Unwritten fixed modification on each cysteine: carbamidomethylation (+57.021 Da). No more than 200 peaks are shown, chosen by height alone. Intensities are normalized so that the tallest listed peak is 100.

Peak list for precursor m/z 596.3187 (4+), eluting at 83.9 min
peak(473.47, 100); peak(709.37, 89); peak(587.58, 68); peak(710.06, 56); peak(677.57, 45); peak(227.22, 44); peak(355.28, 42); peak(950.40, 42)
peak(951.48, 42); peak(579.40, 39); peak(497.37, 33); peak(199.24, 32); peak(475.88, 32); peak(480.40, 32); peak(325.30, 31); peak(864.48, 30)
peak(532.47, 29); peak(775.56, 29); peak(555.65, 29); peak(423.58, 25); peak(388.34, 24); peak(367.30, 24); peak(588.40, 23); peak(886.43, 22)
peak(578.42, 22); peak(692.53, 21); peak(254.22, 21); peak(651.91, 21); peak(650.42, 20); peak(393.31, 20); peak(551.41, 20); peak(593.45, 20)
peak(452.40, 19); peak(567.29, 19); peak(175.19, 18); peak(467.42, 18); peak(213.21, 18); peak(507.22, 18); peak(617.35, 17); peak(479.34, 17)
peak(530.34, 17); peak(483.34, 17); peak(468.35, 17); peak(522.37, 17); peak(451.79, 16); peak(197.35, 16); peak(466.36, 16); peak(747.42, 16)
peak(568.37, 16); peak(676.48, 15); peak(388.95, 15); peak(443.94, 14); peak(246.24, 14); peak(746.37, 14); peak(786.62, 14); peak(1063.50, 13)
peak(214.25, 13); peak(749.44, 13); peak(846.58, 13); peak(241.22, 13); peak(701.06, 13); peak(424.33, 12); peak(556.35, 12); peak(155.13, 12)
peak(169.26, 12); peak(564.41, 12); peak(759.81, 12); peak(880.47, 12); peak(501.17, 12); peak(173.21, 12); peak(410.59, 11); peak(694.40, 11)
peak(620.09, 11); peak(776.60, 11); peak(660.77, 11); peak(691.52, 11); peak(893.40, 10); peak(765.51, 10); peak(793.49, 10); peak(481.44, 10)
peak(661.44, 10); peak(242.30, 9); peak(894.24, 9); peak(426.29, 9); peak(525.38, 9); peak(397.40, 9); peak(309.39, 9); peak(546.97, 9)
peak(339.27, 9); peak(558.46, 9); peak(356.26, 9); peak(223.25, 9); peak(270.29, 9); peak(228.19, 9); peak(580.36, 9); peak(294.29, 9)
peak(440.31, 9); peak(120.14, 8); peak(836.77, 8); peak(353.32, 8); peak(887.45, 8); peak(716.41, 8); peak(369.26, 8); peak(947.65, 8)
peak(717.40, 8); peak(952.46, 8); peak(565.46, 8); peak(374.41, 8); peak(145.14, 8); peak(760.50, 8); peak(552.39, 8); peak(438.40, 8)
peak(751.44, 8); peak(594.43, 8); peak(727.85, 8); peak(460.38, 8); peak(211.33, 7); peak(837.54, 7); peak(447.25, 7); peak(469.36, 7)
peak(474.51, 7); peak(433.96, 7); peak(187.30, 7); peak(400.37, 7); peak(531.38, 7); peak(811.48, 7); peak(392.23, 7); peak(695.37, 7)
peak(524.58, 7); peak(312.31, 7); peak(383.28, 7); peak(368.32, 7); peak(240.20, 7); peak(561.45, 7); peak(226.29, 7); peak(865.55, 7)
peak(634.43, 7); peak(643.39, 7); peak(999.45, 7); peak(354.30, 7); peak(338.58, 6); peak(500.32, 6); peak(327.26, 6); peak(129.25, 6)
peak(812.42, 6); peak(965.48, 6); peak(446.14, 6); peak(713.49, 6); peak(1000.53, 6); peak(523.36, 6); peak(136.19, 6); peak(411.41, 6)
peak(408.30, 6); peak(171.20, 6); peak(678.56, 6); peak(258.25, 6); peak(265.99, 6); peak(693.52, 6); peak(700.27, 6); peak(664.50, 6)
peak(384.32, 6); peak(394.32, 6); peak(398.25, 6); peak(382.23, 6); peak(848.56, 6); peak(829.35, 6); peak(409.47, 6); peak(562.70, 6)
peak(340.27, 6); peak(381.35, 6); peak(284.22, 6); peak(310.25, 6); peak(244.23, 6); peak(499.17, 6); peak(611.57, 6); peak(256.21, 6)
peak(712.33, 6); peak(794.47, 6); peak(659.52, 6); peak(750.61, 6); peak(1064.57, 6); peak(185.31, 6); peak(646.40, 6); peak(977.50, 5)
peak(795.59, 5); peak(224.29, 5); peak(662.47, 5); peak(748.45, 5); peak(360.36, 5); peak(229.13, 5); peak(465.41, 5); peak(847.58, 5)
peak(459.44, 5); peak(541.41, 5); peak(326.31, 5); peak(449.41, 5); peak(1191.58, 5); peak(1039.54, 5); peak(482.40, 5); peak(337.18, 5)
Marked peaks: 120.14 imm. F, 175.19 y1, 246.24 y2, 254.22 b3, 353.32 b4, 393.31 y3, 394.32 y3 isotope, 466.36 b5, 473.47 y12+++, 475.88 y8++, 530.34 y4, 531.38 y4 isotope, 579.40 b6, 580.36 b6 isotope, 587.58 b12-H2O++, 617.35 y5, 660.77 y11++ or b13++, 677.57 y18+++, 692.53 b7, 693.52 b7 isotope, 709.37 y12++, 746.37 y6, 759.81 y13++, 793.49 b8, 794.47 b8 isotope, 864.48 b9, 865.55 b9 isotope, 893.40 y7, 950.40 y8, 1063.50 y9, 1064.57 y9 isotope
Rank 1: VPGVLLLTATPEQLGM(+15.99)ESHFAR (99%)
Modified residues: oxidation on M16
Error: +1.8 ppm
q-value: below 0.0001
Neutral mass: 2381.246 Da
Residues the ladder does not order: V1-G3, P11-Q13

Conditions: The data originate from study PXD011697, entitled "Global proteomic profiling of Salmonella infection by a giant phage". The sample was taken from Salmonella phage SPN3US. Recorded for this sample: material: cells; medium: M9CA medium with glucose. Cleaved with trypsin. Instrument for these spectra: Orbitrap Fusion Lumos. Fragment masses are of low resolution, good to about 0.5 m/z.